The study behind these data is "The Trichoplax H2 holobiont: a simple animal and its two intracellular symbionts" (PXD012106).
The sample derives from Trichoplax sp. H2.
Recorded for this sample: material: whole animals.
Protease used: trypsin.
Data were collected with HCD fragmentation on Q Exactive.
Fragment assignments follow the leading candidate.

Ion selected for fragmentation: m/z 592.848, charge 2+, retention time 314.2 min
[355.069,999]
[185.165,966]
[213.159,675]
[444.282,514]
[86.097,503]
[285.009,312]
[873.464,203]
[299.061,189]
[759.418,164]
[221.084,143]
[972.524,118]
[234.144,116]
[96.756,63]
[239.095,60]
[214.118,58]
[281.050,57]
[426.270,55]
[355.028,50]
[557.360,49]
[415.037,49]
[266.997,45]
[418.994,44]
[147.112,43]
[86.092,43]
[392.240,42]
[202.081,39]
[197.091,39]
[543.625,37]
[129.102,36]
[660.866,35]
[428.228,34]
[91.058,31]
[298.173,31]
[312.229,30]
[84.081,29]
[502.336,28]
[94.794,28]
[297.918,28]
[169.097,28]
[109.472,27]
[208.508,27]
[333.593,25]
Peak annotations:
y1	147.112
y2	234.144
y4	444.282
y5	557.360
y7	759.418
y8	873.464
y9	972.524
b2	213.159
b3	312.229
b4	426.270
y1-H2O	129.102
y8-H2O(2+)	428.228
a2	185.165
internal NS	202.081
internal VN	214.118
internal PLS	298.173
imm. K-NH3	84.081
imm. L/I	86.097
Ranking:
- LVVNSDIPLSK, 99%
Elemental formula: C53H93N13O17
Intensity explained: 60%
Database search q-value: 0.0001
Protein: Large ribosomal subunit protein eL22 (TRIADDRAFT_18459, B3RI65)
Neutral mass: 1183.681 Da
Order not fixed by the main ion series: L1-V2, S5-D6, P8-L9